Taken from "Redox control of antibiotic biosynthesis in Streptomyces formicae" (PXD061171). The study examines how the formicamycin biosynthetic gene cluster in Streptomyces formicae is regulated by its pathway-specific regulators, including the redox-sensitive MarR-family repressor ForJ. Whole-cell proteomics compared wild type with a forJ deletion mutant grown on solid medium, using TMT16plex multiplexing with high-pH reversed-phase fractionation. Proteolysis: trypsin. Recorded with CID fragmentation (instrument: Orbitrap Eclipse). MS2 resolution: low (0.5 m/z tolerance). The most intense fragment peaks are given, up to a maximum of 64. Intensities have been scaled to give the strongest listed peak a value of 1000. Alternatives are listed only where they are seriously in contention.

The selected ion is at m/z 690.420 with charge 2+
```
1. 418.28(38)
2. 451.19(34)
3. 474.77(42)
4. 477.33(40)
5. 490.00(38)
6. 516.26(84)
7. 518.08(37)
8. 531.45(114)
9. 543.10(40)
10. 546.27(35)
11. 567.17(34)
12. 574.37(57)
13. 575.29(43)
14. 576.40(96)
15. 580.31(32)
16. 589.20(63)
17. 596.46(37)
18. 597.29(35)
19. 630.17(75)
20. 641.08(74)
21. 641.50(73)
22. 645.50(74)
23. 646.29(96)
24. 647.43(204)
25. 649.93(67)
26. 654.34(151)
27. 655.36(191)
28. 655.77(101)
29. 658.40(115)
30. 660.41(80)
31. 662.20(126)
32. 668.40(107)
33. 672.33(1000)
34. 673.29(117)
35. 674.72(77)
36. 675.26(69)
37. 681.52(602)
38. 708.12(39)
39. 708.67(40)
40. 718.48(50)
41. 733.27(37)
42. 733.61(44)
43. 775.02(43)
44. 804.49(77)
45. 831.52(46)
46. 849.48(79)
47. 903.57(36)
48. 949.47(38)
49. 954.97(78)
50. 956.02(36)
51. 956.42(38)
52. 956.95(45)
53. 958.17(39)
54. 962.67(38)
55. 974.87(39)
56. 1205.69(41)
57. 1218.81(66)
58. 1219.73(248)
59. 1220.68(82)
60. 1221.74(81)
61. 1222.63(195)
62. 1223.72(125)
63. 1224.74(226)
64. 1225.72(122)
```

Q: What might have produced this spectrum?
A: [+304.2071]-TAVAAGFGLLR (prob. 99%)

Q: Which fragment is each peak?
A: 662.20: y6, 804.49: y8, 903.57: y9, 477.33: b2, 576.40: b3, 647.43: b4, 718.48: b5, 1205.69: b10, 681.52: p-H2O++

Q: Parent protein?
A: Zinc protease (KY5_5973, A0A291QH06), residues 305 to 315; number of other genes with the same peptide: 1.